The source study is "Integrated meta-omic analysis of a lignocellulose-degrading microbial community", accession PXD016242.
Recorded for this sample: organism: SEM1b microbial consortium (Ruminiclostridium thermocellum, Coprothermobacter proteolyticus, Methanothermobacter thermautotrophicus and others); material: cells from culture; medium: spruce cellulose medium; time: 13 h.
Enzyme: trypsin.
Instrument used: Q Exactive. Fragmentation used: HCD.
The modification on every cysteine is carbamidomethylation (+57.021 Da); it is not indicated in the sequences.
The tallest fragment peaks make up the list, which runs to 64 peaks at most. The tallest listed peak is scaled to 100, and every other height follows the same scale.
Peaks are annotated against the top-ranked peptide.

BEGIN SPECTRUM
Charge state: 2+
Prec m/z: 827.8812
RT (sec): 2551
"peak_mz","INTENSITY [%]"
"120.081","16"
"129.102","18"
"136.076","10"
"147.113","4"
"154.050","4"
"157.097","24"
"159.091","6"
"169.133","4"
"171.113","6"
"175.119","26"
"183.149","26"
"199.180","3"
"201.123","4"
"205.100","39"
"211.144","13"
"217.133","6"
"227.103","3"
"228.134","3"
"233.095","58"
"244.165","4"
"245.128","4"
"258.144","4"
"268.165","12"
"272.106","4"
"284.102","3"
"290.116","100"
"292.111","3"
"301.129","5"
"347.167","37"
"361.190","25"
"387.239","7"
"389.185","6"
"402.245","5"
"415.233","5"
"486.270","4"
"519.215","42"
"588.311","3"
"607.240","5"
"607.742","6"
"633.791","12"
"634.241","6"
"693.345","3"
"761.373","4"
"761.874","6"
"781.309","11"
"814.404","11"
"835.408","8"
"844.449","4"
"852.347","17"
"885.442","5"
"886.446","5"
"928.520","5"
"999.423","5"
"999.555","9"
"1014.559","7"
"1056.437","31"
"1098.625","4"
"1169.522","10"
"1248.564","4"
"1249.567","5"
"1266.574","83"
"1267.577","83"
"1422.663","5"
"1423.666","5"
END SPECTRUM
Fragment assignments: 120.08 immonium F; 129.10 GV-CO internal; 157.10 GV internal; 171.11 LG internal; 175.12 y1; 183.15 PL-CO internal; 205.10 a2; 211.14 PL internal; 233.10 b2; 268.17 PLG internal; 272.11 b3-H2O; 290.12 b3; 347.17 y3; 361.19 a4; 389.19 b4; 415.23 PLGF internal; 486.27 PLGFA internal; 519.22 y5; 633.79 y12(2+); 634.24 y6; 781.31 y7; 852.35 y8; 999.42 y9; 1056.44 y10; 1169.52 y11; 1248.56 y12-H2O; 1249.57 y12-H2O+i; 1266.57 y12; 1267.58 y12+i; 1422.66 y14; 1423.67 y14+i
What it could be:
  TMGVPLGFAFDGDGDR, 0.99
Calculated monoisotopic mass: 1653.7457 Da | Mass error: +1.3 ppm | Share of listed intensity explained: 82% | Bonds covered: 12 of 15 | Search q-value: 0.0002 | Neutral mass: 1653.748 Da | Order taken from the database: T1-M2, G12-D13, G14-D15